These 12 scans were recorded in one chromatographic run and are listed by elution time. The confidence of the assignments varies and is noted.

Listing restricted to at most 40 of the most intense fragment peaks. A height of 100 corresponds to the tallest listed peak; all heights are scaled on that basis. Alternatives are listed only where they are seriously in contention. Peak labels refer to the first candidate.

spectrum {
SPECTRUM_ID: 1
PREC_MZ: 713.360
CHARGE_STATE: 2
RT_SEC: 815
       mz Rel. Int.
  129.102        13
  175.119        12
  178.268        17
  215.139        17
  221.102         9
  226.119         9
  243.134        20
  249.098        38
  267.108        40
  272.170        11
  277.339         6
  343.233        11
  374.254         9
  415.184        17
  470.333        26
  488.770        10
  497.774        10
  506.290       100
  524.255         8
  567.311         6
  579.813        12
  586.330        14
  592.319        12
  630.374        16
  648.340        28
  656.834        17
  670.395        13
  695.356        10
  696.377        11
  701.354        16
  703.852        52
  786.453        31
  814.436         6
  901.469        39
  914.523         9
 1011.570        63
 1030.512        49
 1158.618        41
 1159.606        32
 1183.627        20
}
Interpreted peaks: y1 +R (175.119); y2 +P (272.170); y5 +VTN (586.330); y6 +D (701.354); y7 +L (814.436); y8 +S (901.469); y9 +E (1030.512); y10 +K (1158.618); y10²⁺ (579.813); y11²⁺ +H (648.340); b2 +EH (267.108); b4 +KE (524.255); b2-H2O (249.098); parent-H2O²⁺ (703.852)
Assignment: EHKESLDVTNPR via the M+1 peak
Estimated probability: 99%
Chemical formula: C59H97N19O22
Bond coverage: 9 of 11

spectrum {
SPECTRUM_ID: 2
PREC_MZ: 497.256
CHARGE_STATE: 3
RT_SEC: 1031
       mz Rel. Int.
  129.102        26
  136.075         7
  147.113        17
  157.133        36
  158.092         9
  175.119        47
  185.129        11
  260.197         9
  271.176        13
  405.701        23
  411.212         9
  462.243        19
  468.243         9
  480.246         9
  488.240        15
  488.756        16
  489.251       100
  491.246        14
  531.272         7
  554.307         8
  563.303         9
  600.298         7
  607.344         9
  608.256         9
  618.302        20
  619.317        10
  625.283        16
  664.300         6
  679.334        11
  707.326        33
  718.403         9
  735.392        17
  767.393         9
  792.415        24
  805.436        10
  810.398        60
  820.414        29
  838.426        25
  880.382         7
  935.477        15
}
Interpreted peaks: y1 +R (175.119); y4 +QMP (531.272); y5 +S (618.302); b4 (411.212); b8 (735.392); b10²⁺ +HS (480.246); y1-NH3 (158.092); y5-H2O (600.298); parent-H2O³⁺ (491.246)
Assignment: [Carbamyl]-GRPGPVAGHSQMPR
Estimated probability: 35%

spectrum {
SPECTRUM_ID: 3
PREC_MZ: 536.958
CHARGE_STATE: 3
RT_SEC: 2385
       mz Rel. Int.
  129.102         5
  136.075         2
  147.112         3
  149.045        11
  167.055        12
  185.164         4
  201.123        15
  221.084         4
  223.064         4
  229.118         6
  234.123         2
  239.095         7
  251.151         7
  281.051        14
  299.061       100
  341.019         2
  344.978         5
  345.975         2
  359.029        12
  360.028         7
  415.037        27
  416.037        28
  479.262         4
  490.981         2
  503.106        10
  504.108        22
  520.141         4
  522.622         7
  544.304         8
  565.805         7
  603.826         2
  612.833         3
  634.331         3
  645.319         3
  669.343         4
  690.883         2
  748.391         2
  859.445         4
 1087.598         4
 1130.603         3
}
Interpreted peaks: y1 +K (147.112); y9 (1130.603); y9²⁺ (565.805); y10²⁺ +H (634.331); y11²⁺ +L (690.883); b2 +DL (229.118); b4 +LH (479.262); y1-H2O (129.102); a2 (201.123)
Assignment: DLLHPSLEEEK[Carbamyl]KK
Estimated probability: 20%
Also possible: DLLHPSLEEEKK[Carbamyl]K [15%]
Positional isomers that this scan does not fully resolve.

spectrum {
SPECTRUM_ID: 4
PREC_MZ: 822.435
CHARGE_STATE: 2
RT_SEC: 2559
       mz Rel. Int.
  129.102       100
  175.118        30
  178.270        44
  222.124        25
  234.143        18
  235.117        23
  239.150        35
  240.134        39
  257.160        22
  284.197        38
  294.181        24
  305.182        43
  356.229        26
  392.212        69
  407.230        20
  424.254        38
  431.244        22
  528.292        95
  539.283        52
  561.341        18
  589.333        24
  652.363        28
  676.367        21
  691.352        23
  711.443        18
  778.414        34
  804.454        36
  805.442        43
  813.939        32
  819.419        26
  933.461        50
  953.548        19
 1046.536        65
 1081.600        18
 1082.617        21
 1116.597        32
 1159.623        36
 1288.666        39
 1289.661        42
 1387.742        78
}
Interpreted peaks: y1 +R (175.118); y8 (1046.536); y10 +LE (1288.666); y11 +V (1387.742); b2 +KQ (257.160); b3 +V (356.229); b6 +LEI (711.443); b2-H2O (239.150); b2-NH3 (240.134); parent-NH3²⁺ (813.939); y10 M+1 (1289.661)
Assignment: KQVLEIQR[Deamidated]EDTQR
Estimated probability: 45%

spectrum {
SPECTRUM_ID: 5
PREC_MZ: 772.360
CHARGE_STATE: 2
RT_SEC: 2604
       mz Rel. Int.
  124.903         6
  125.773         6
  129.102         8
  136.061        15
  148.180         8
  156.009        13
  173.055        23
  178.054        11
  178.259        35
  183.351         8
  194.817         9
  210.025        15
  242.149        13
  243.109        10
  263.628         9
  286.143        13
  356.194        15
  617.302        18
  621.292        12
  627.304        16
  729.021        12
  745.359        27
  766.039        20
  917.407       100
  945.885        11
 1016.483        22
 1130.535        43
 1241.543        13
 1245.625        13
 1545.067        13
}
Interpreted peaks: y5 (617.302); y6 +Q (745.359); y8 +GD (917.407); y9 +V (1016.483); y10 +N (1130.535); b1 +[Carbamyl]-E (173.055); b2 +I (286.143); b5 +QNV (627.304); y11-NH3 (1241.543); internal IQ (242.149); internal QN (243.109); internal IQN (356.194)
Assignment: [Carbamyl]-EIQNVGDQAQENR
Estimated probability: 90%
Chemical formula: C60H98N22O26
Bond coverage: 7 of 12

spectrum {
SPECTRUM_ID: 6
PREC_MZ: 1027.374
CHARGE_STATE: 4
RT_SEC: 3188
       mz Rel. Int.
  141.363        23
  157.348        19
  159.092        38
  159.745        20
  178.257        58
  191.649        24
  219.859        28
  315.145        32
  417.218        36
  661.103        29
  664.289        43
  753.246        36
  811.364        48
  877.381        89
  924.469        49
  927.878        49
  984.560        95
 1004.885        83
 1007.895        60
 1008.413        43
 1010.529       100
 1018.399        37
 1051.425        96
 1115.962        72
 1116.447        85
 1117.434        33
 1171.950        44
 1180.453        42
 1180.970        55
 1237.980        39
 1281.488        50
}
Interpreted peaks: y4 (417.218); y6 +SC[Carbamidomethyl] (664.289); y7 +F (811.364); y15²⁺ (877.381); y16²⁺ +T (927.878); y17²⁺ +C[Carbamidomethyl] (1007.895); y18²⁺ +S (1051.425); y19²⁺ +E (1115.962); y20²⁺ +E (1180.453); y21²⁺ +D (1237.980); y22²⁺ +S (1281.488); b2 +WQ (315.145); y20-NH3²⁺ (1171.950); immonium W (159.092)
Assignment: WQC[Carbamidomethyl]DYDNDC[Carbamidomethyl]GDNSDEESC[Carbamidomethyl]TPRPC[Carbamidomethyl]SESEFSC[Carbamidomethyl]ANGR via the M+2 peak
Estimated probability: 85%
Chemical formula: C159H230N50O69S5
Bond coverage: 12 of 33

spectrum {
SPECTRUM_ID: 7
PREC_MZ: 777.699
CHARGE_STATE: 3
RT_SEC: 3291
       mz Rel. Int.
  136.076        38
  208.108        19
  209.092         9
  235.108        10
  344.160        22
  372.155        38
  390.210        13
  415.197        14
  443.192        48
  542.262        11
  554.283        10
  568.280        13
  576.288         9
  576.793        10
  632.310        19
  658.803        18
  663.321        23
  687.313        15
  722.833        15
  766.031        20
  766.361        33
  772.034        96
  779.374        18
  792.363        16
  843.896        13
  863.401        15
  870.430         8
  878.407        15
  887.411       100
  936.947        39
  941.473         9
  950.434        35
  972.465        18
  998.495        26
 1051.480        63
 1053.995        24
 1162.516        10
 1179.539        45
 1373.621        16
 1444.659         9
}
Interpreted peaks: none made
Assignment: no peptide assigned

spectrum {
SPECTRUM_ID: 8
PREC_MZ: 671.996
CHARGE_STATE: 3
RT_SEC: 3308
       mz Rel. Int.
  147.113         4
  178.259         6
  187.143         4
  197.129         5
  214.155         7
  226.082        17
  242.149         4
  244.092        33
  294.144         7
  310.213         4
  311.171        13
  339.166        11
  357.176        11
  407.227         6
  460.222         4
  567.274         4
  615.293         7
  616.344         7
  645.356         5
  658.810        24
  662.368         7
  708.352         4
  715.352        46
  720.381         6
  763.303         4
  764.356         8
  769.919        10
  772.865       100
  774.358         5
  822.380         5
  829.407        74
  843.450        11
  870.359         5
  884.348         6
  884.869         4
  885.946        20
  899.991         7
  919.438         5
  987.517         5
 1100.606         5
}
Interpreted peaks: y11²⁺ (658.810); y12²⁺ +L (715.352); y13²⁺ +D (772.865); y14²⁺ +I (829.407); y15²⁺ +I (885.946); b2 +EN (244.092); b3 +I (357.176); y13-NH3²⁺ (764.356); b2-H2O (226.082); b3-H2O (339.166); b5-H2O (567.274)
Assignment: ENIIDLTNAN[Ammonia-loss]RC[Carbamidomethyl]LEARE
Estimated probability: 20%
Also possible: ENIIDLTN[Ammonia-loss]ANRC[Carbamidomethyl]LEARE [20%]
Positional isomers that this scan does not fully resolve.

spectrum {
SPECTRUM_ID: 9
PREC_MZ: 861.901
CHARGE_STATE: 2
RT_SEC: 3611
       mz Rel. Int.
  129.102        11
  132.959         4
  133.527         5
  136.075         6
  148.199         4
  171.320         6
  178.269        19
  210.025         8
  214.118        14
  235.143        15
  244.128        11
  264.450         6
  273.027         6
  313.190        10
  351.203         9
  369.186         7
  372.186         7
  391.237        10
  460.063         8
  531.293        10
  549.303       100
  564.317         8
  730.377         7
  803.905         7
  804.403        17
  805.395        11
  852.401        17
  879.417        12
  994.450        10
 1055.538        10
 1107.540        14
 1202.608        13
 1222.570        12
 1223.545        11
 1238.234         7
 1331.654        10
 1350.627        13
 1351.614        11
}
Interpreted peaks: y4 (564.317); y7 +EAD (879.417); y8 +D (994.450); y9 +L (1107.540); y10 +D (1222.570); y11 +Q (1350.627); b2 +DK (244.128); b3 +Q (372.186); parent-H2O²⁺ (852.401)
Assignment: DKQQDLDEADELFR via the M+1 peak
Estimated probability: 99%
Chemical formula: C72H112N20O29
Bond coverage: 7 of 13

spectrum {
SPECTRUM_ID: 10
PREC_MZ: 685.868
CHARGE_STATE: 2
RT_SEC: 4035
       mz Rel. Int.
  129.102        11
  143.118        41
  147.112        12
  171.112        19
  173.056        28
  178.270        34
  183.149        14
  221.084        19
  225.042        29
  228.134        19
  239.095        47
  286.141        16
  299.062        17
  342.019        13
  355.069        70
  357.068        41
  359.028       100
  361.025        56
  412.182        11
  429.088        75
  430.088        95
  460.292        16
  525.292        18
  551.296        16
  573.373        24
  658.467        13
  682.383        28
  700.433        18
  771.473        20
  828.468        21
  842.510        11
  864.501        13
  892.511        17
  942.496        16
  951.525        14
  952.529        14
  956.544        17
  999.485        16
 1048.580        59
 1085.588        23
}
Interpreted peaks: y1 +K (147.112); y8 (828.468); y11 +SGI (1085.588); b1 +[Carbamyl]-E (173.056); b2 +I (286.141); y1-H2O (129.102); b4-H2O (412.182)
Assignment: [Carbamyl]-EISGIINAQASPK
Estimated probability: 35%

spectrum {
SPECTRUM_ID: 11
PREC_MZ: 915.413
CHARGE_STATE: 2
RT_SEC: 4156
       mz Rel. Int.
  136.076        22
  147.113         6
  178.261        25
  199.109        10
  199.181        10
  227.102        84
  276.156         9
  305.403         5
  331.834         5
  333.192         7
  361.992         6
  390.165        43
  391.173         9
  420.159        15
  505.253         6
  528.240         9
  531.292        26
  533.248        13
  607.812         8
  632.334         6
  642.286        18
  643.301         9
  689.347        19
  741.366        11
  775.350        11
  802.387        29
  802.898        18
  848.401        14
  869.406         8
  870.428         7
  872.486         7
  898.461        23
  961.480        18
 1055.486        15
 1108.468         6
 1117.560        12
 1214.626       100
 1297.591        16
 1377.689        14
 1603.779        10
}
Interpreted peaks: y1 +K (147.113); y2 +E (276.156); y4 +HD (528.240); y5 +N (642.286); y6 +V (741.366); y7 +Q (869.406); y8 +W (1055.486); y10 +NQ (1297.591); b3 +C[Pyro-carbamidomethyl]IY (420.159); b4 +I (533.248); b6 +NQ (775.350); a4 (505.253); immonium Y (136.076)
Assignment: C[Pyro-carbamidomethyl]IYINQWQVNHDEK
Estimated probability: 70%

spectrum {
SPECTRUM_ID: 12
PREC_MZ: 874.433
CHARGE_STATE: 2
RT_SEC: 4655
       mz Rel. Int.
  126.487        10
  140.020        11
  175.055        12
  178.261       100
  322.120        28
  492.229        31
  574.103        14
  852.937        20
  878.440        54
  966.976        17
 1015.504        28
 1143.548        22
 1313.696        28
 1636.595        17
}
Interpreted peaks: y8 (878.440); y9 +H (1015.504); y10 +Q (1143.548); b1 +[Carbamyl]-M (175.055); b2 +F (322.120); b4 +LG (492.229)
Assignment: [Carbamyl]-MFLGIQHPDSAVSFR
Estimated probability: 40%

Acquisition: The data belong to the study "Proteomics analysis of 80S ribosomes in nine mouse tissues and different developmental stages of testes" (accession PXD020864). Sampled organism(s): Mus musculus. Sample details: material: liver; time: adult; extract: 80S ribosome (monosome) proteins. Enzymatic digestion was performed using trypsin. Note that the data were acquired on Orbitrap Fusion Lumos with HCD fragmentation.